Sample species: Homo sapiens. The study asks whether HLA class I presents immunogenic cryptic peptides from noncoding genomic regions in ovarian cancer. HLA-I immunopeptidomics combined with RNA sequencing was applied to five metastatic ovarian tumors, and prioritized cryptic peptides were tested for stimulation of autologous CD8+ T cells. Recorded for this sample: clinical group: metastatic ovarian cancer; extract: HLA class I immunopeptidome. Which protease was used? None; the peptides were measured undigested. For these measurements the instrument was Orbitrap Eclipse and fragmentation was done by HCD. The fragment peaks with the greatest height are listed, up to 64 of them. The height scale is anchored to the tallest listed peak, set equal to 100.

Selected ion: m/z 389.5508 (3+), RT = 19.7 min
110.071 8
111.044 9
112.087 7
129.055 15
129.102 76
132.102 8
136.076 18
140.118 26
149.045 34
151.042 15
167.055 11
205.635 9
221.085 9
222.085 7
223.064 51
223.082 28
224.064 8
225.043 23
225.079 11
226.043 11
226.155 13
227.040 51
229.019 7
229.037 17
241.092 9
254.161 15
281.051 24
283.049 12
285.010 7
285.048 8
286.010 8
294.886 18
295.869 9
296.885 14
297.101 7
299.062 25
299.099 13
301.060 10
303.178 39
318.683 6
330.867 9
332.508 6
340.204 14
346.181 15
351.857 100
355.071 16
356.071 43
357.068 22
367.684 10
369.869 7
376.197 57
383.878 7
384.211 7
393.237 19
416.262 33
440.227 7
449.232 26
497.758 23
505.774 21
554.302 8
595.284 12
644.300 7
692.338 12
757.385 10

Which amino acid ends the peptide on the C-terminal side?
The residue is leucine or isoleucine (L/I).

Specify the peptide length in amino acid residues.
9 residues long.

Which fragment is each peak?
{"y_1 +L": 132.102, "y_3 +QR": 416.262, "y_6 +PED": 757.385, "y_8(2+) +PR": 505.774, "b_2 +RP": 254.161, "b_3(2+) +R": 205.635, "b_5(2+) +PE": 318.683, "b_6(2+) +D": 376.197, "b_7(2+) +Q": 440.227, "b_3-NH3": 393.237, "b_6-NH3(2+)": 367.684, "prec-NH3(3+)": 383.878, "immonium R-NH3": 112.087, "prec-NH3(3+) 13C": 384.211}

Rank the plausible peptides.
{"RPRPEDQRL": "firm"}

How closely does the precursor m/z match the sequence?
The theoretical value, m/z 389.5511, yields a relative error of -0.9 ppm.